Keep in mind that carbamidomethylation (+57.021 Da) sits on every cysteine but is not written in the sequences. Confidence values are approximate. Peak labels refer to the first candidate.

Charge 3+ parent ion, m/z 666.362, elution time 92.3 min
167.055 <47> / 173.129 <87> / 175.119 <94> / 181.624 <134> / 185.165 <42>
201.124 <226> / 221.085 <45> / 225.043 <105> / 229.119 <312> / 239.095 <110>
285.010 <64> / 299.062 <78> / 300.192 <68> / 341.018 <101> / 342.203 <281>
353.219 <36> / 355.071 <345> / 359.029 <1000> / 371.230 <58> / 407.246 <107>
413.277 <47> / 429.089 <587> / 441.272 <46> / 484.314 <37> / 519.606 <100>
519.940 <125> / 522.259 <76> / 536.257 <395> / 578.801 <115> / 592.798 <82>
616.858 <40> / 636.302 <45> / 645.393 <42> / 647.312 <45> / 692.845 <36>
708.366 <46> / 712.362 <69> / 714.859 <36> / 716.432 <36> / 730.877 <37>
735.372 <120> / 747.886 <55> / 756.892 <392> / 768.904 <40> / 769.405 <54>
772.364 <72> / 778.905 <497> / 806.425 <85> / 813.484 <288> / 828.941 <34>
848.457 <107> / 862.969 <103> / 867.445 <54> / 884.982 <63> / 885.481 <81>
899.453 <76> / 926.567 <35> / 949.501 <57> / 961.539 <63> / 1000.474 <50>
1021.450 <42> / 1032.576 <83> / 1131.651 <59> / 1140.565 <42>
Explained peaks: y6+ 645.393, y7+ +A 716.432, y8+ +P 813.484, y8++ 407.246, y9+ +I 926.567, y15++ 778.905, y17++ +LV 884.982, y18++ +E 949.501, b2+ +VE 229.119, b3+ +L 342.203, b4+ +V 441.272, a2+ 201.124, a4+ 413.277, int IPAA 353.219, y17++ isotope 885.481
Top candidate: VELVPPTPAEIPAAIQSVK plus a calcium ion in place of two protons (+37.947 Da), site not determined
Posterior probability: 40%
Not ruled out: another sequence or form [60%]

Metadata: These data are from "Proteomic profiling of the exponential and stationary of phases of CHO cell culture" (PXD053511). Source organism: Cricetulus griseus. The sample: strain: CHO-K1GS (non-antibody producing); material: cell pellet; medium: CD FortiCHO with 4 mM L-glutamine; treatment: cycloheximide before harvest; dose: 100 µg/ml for 5 min; time: 96 h (exponential phase). The digesting enzyme was trypsin. Instrument: Orbitrap Eclipse; fragmentation: HCD.